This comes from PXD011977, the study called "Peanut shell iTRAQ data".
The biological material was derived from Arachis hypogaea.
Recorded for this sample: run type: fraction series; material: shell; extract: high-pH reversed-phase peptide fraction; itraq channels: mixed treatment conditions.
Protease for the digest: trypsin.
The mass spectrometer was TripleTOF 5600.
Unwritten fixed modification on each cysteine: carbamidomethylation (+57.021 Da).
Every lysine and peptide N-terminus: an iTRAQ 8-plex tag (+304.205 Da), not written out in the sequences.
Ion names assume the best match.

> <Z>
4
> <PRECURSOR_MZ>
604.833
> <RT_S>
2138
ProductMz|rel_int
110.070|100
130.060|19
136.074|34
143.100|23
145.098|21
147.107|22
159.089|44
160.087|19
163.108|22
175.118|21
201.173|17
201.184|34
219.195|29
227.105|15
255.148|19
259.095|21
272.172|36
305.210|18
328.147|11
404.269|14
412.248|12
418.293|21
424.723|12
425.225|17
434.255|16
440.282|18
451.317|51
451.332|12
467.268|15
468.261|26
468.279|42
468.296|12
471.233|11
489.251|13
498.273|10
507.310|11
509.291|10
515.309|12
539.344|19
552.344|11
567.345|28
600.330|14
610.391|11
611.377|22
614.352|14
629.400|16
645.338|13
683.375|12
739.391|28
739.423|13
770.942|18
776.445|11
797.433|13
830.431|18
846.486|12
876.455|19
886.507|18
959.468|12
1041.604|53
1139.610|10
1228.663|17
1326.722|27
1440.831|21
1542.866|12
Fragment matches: 175.118 -> y1 +R | 272.172 -> y2 +P | 515.309 -> y4 +SR | 1041.604 -> y9 | 1326.722 -> y12 +VAD | 770.942 -> y14++ +TL | 468.279 -> b1 +Y | 567.345 -> b2 +V | 739.391 -> b4 +N(deam)G | 876.455 -> b5 +H | 489.251 -> b6++ +T | 255.148 -> y2-NH3 | 498.273 -> y4-NH3 | 797.433 -> y6-NH3 | 1139.610 -> y10-NH3 | 440.282 -> a1 | 539.344 -> a2 | 600.330 -> prec-H2O++++ | 110.070 -> H immonium | 136.074 -> Y immonium | 159.089 -> W immonium
Possible peptides:
1. YVN(deam)GHTLVADGGLWLSRPR	95%
Modifications: deamidation on N3
Molecular formula: C102[13C]7H170N31[15N]O30
Intensity explained: 44%
Bonds covered: 10 of 18
From protein: 2,4-dienoyl-CoA reductase [(3E)-enoyl-CoA-producing] (Ahy_B03g066338, A0A445A3R7)
Taxon: Arachis hypogaea
Observed mass: 2415.303 Da
Stretches of unproven order: N3-G4, V8-D10, G11-L15, S16-R17